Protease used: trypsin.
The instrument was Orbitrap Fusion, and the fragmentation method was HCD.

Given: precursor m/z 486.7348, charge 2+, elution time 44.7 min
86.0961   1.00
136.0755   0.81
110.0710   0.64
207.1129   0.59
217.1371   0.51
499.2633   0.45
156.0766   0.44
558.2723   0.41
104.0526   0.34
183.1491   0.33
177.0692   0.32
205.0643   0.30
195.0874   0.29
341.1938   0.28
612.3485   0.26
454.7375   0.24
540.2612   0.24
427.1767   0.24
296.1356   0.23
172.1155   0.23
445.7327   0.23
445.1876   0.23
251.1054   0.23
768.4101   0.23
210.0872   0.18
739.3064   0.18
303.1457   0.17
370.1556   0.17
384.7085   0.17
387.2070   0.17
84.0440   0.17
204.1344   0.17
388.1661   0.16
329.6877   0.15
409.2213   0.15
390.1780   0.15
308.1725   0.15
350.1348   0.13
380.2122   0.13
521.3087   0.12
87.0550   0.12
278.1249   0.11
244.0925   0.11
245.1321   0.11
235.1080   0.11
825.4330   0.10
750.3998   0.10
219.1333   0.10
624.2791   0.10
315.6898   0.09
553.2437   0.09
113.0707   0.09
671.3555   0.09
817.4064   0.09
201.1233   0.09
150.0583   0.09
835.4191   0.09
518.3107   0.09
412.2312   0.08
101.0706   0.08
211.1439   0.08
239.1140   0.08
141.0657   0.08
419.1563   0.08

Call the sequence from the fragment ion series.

The precursor ion (m/z 486.7348, charge 2+) has a neutral mass of 971.455 Da.

With water plus a proton (19.018) as the starting point, the y ladder from the C-terminus reads:
y1 150.0583: +131.0405 = M
y2 251.1054: +101.0471 = T
y3 388.1661: +137.0607 = H
y4 445.1876: +57.0215 = G
y5 558.2723: +113.0847 = L/I
y6 671.3555: +113.0832 = L/I
y7 768.4101: +97.0546 = P
y8 825.4330: +57.0229 = G
Subtracting the last y ion from MH+: 147.03 = M(+15.99)

The spectrum is assigned to M(+15.99)GPILGHTM, calculated mass 971.457 Da. The masses do not tell L from I, so that choice is not read from the ladders.

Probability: 0.99
Fragment annotation:
150.0583  y1
251.1054  y2
388.1661  y3
445.1876  y4
558.2723  y5
671.3555  y6
768.4101  y7
384.7085  y7 2+
825.4330  y8
205.0643  b2
370.1556  y3-H2O
427.1767  y4-H2O
540.2612  y5-H2O
750.3998  y7-H2O
141.0657  b2-CH4SO
521.3087  b6-CH4SO
177.0692  a2
454.7375  parent-CH4SO 2+
278.1249  int GHT-H2O
296.1356  int GHT
308.1725  int LGH
409.2213  int LGHT
518.3107  int PILGH
86.0961  imm. L/I
104.0526  imm. M
110.0710  imm. H